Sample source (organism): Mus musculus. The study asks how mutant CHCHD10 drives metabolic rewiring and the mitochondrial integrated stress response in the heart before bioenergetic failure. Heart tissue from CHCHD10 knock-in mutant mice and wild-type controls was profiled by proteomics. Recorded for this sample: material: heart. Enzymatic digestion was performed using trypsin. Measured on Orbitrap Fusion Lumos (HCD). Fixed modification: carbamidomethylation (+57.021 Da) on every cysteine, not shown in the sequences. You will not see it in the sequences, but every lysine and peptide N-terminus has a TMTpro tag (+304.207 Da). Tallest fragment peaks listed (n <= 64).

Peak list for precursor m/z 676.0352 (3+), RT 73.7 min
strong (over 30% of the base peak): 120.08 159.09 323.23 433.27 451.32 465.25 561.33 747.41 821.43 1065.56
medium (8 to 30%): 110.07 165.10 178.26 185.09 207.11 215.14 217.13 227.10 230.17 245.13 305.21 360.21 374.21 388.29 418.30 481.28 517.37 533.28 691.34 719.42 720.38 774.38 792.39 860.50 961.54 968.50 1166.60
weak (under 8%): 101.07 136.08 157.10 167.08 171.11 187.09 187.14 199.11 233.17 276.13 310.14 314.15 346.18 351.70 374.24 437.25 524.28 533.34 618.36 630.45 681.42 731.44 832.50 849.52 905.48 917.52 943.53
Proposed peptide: QQWITPFTN[-17.0265]GDK
Confidence in the match: 0.70
Marked peaks: immonium Q at 101.07, immonium F at 120.08, immonium W at 159.09, int TP-CO at 171.11, int IT-CO at 187.14, int TP at 199.11, int IT at 215.14, int PF-CO at 217.13, int PF at 245.13, tag ion at 305.21, int TPF at 346.18, b1 at 433.27, y1 at 451.32, y7-H2O++ at 524.28, y7++ at 533.28, a2 at 533.34, b2 at 561.33, a3 at 719.42, b3 at 747.41, y5 at 821.43, a4 at 832.50, b4 at 860.50, b5-H2O at 943.53, b5 at 961.54, y6 at 968.50, y7 at 1065.56, y8 at 1166.60